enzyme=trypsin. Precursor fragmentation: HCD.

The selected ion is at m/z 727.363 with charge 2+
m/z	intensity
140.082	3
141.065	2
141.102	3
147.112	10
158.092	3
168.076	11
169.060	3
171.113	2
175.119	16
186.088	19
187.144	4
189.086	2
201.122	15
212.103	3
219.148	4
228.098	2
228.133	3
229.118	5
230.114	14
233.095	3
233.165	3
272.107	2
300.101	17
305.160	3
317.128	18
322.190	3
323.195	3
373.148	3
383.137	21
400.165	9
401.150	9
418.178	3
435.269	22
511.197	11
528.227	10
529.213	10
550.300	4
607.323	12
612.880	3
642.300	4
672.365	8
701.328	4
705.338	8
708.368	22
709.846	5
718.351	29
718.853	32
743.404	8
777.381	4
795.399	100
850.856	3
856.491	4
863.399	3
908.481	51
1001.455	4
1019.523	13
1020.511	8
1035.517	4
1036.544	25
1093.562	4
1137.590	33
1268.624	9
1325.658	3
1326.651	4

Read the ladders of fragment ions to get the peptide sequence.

The neutral mass calculated from the precursor m/z 727.363 and charge 2+ is 1452.711 Da.

y ladder from the C-terminus, baseline water + proton = 19.018:
y1 175.119: +156.101 = R
y2 322.190: +147.071 = F
y3 435.269: +113.079 = L/I
y4 550.300: +115.031 = D
y5 607.323: +57.023 = G
y6 708.368: +101.045 = T
y7 795.399: +87.031 = S
y8 908.481: +113.082 = L/I
y9 1036.544: +128.063 = Q
y10 1137.590: +101.046 = T
y11 1268.624: +131.034 = M
y12 1325.658: +57.034 = G
MH+ minus the last y ion: 128.06 = Q

b ladder (N-terminus first), start = proton (1.007):
b2 186.088: +185.081 = possibly A + N, or G + Q
b3 317.128: +131.040 = M
b4 418.178: +101.050 = T

So the match is QGMTQISTGDLFR, and its mass works out to 1452.703 Da. Telling L from I takes more than these masses.

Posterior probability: 0.90
Peak labels:
158.09,a2
168.08,b2-H2O
169.06,b2-NH3
175.12,y1
186.09,b2
189.09,internal ST
201.12,internal IS
212.10,internal TQ-H2O
229.12,internal DL
230.11,internal TQ
233.10,internal MT
300.10,b3-NH3
305.16,y2-NH3
317.13,b3
322.19,y2
400.17,b4-H2O
401.15,b4-NH3
418.18,b4
435.27,y3
528.23,b5-H2O
529.21,b5-NH3
550.30,y4
607.32,y5
642.30,b6-NH3
708.37,y6
718.35,precursor-H2O++
718.85,precursor-NH3++
777.38,y7-H2O
795.40,y7
908.48,y8
1019.52,y9-NH3
1036.54,y9
1137.59,y10
1268.62,y11
1325.66,y12
1326.65,y12 M+1